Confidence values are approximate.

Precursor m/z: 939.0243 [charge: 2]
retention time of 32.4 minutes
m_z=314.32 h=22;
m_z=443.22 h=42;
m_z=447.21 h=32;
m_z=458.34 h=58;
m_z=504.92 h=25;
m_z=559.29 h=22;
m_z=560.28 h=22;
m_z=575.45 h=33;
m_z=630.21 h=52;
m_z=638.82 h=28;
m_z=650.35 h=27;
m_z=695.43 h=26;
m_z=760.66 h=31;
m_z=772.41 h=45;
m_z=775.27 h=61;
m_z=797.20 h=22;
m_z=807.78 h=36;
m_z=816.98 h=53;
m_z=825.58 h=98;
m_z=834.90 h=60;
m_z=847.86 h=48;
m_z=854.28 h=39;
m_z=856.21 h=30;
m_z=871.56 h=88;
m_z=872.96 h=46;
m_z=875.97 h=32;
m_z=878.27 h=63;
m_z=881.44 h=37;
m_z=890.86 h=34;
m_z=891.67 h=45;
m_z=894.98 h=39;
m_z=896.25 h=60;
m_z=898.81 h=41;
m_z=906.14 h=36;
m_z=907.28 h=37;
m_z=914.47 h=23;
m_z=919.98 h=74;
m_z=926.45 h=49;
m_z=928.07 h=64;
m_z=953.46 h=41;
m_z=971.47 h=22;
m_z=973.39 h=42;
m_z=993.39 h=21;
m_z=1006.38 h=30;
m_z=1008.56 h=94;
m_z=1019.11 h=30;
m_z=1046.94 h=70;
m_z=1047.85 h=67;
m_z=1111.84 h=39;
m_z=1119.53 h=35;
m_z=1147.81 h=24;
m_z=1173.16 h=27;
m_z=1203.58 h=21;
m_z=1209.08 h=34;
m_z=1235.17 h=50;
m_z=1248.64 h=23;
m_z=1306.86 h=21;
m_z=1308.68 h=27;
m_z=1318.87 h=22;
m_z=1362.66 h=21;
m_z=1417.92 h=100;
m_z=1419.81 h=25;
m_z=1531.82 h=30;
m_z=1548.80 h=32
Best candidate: SLKEGQKVTFEAVQGQK
Reliability: 0.95
Molecular formula: C82H137N23O27
Mass error: +15.2 ppm
Matched intensity: 17%
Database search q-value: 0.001
Measured neutral mass: 1876.034 Da
Order taken from the database: S1-K3, Q6-T9, F10-E11, Q14-K17
Marked peaks:
559.29 y5
630.21 y6 +A
1362.66 y12
1419.81 y13 +G
1548.80 y14 +E
775.27 y14²⁺
458.34 b4
971.47 b9
1318.87 b12 +FEA
1417.92 b13 +V
314.32 y3-H2O

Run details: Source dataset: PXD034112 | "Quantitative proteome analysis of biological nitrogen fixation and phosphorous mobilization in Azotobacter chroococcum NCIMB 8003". Experimental condition: organism: Azotobacter chroococcum; strain: NCIMB 8003; material: cells. Cleaved with trypsin. MS instrument: Orbitrap Fusion | fragmentation: CID. The fragment scans are low resolution (about ±0.5 m/z).